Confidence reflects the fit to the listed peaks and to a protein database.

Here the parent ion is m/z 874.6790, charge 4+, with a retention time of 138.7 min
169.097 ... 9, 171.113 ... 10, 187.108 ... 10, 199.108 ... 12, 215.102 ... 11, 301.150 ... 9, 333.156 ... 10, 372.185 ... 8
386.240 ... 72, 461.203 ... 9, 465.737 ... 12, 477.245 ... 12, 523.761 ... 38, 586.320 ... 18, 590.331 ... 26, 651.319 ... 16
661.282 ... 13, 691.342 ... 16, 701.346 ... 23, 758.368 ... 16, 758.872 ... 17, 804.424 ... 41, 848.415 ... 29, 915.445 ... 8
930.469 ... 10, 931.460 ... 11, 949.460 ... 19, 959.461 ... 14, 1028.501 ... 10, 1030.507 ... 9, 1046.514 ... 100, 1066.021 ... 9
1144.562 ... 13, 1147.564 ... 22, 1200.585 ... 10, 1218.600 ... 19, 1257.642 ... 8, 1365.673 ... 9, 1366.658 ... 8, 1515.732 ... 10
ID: VDPELHIPENIEEMLSVNAFATPTFDAEPAAK (0.99)
Modified residues: none; Calculated mass: 3494.6916 Da; Precursor mass error: -1.3 ppm; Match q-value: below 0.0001; Source protein: FliG protein (fliG, Q6MPH8); Residues: 207-238; Neutral mass: 3494.687 Da; Residues the ladder does not order: V1-D2, P3-H6, P8-N10, M14-A19, A27-E28, P29-K32
Marked peaks:
PA internal	169.097
TP-CO internal	171.113
a2	187.108
TP internal	199.108
b2	215.102
SVN internal	301.150
NAF internal	333.156
SVNA internal	372.185
y4	386.240
EMLS internal	461.203
PELH internal	477.245
y10²⁺	523.761
y6	586.320
PELHI internal	590.331
PTFDAE internal	661.282
b6	691.342
y7	701.346
b13²⁺	758.368
b13²⁺ iso1	758.872
b7	804.424
y8	848.415
y9-H2O	931.460
y9	949.460
y10-H2O	1028.501
y10	1046.514
b19²⁺	1066.021
b10	1144.562
y11	1147.564
y12-H2O	1200.585
y12	1218.600
b11	1257.642
y13	1365.673
b13	1515.732

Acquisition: Sample details: organism: Bdellovibrio bacteriovorus; material: cells; extract: whole cell extract; method: Q Exactive, HCD, 120 min gradient. Proteins were proteolysed with trypsin. Peptides were fragmented with HCD.